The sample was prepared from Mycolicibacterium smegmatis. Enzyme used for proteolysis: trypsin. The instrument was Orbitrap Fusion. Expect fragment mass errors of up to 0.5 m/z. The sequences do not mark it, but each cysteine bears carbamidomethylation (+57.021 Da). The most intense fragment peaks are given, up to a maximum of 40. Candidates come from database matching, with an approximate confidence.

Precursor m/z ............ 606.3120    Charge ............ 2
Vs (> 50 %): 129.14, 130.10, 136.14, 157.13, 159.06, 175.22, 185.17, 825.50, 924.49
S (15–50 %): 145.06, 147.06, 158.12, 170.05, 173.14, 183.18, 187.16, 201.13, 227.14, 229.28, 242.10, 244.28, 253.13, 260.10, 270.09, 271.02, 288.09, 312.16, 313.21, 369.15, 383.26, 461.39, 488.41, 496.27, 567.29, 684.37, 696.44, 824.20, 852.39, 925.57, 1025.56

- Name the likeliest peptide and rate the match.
  WTVEEAIAHR (confidence 99%)

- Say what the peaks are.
  157.13 (y1-H2O) | 175.22 (y1) | 260.10 (a2) | 270.09 (b2-H2O) | 288.09 (b2) | 312.16 (y2) | 369.15 (b3-H2O) | 383.26 (y3) | 488.41 (a4) | 496.27 (y4) | 567.29 (y5) | 696.44 (y6) | 825.50 (y7) | 924.49 (y8) | 925.57 (y8 isotope) | 1025.56 (y9)

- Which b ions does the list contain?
  b2.

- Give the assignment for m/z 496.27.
  m/z 496.27 is due to y4, that is, the last 4 residues (IAHR), charge 1+.

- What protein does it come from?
  6-phosphogluconate dehydrogenase, decarboxylating (MSMEG_0002, A0QND7), residues 242 to 251.

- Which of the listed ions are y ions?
  y1, y2, y3, y4, y5, y6, y7, y8 and y9.